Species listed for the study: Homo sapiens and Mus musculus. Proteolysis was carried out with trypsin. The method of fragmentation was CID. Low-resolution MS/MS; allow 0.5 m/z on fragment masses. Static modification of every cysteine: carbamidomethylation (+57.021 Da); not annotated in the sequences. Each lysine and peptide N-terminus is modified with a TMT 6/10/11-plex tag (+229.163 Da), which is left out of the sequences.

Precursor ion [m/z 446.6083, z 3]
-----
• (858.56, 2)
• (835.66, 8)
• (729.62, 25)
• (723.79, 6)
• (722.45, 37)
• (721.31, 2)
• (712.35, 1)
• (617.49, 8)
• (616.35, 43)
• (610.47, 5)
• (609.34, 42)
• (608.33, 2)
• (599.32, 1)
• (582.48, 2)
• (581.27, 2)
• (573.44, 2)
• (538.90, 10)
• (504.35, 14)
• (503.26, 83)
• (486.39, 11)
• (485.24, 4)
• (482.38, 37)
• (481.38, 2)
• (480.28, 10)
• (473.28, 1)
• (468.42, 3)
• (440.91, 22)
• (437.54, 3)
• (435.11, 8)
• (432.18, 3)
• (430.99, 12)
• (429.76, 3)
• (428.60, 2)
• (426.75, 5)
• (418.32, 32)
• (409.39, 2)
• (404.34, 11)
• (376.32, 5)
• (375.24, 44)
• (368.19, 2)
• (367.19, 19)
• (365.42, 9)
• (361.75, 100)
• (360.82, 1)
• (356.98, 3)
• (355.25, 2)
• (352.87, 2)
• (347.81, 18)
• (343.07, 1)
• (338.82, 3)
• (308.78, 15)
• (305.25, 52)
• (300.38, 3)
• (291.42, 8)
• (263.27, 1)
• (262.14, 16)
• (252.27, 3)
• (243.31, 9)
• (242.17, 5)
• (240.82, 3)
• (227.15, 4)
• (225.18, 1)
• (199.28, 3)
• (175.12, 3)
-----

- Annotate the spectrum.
  b4 2+ 361.75
y4 503.26
b3 2+ 305.25
y3 375.24
y5 616.35
b3 609.34
b6 2+ 482.38
b4 722.45
b5 2+ 418.32
p-H2O 3+ 440.91
b1 367.19
y2 262.14
y5 2+ 308.78
y4 isotope 504.35
y8 2+ 486.39
b7 2+ 538.90
b2 480.28
y6 2+ 365.42
y4-H2O 2+ 243.31
b5 835.66
y5 isotope 617.49
b3 isotope 610.47
y3 isotope 376.32
y4-H2O 485.24
b2 2+ 240.82
y7 2+ 429.76
y4 2+ 252.27
y1 175.12
b1 isotope 368.19
b8 2+ 582.48
y7 858.56
b2 isotope 481.38

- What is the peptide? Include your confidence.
  HLEILQLSR
Posterior probability: 99%

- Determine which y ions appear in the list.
  y1, y2, y3, y4, y5, y6, y7 and y8.